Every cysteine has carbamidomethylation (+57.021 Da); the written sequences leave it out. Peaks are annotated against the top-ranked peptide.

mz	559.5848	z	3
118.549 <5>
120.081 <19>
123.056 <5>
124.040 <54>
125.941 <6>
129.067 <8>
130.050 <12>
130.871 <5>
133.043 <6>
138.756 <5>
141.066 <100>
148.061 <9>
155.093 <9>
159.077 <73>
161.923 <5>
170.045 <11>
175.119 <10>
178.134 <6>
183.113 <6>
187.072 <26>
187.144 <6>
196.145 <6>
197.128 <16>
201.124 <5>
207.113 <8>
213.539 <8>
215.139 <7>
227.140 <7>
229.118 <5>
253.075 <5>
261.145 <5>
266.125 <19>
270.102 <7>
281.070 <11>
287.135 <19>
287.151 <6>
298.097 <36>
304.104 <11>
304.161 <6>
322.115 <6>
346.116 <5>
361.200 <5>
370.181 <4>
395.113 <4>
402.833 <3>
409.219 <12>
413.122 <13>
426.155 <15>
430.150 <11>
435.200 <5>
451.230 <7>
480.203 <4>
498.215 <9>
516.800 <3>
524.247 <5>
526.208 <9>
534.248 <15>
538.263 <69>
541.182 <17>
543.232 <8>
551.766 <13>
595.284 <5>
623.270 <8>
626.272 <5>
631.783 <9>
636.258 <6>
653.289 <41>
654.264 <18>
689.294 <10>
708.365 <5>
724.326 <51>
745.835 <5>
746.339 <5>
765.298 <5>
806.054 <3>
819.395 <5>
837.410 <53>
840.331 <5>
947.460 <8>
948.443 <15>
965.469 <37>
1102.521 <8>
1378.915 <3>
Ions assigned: [(148.061, "y1"), (304.161, "y2"), (451.230, "y3"), (538.263, "y4"), (653.289, "y5"), (724.326, "y6"), (837.410, "y7"), (965.469, "y8"), (1102.521, "y9"), (551.766, "y9^2"), (631.783, "y10^2"), (689.294, "y11^2"), (745.835, "y12^2"), (187.072, "b2"), (840.331, "b7"), (130.050, "y1-H2O"), (287.135, "y2-NH3"), (636.258, "y5-NH3"), (819.395, "y7-H2O"), (947.460, "y8-H2O"), (948.443, "y8-NH3"), (623.270, "y10-NH3^2"), (159.077, "a2"), (201.124, "int(LD-CO)"), (229.118, "int(LD)"), (266.125, "int(HQ)"), (270.102, "int(CH-CO)"), (298.097, "int(CH)"), (413.122, "int(DCH)"), (426.155, "int(CHQ)"), (526.208, "int(LDCH)"), (541.182, "int(DCHQ)"), (120.081, "imm. F"), (133.043, "imm. C(cam)"), (746.339, "y12^2+i")]
Sequence: GELDCHQLADSFRE [firm]
Modified residues: only the fixed ones | Elemental formula: C69H105N21O26S | Mass error: +3.9 ppm | Bonds covered: 12 of 13 | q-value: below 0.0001 | Taxon: Homo sapiens

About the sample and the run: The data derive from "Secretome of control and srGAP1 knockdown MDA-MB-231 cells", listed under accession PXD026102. The specimen is from Homo sapiens. Recorded for this sample: strain: MDA-MB-231; material: conditioned medium (secretome); health: breast cancer; time: 48 h conditioning. Proteins were proteolysed with trypsin. Mass spectrometer: Q Exactive HF.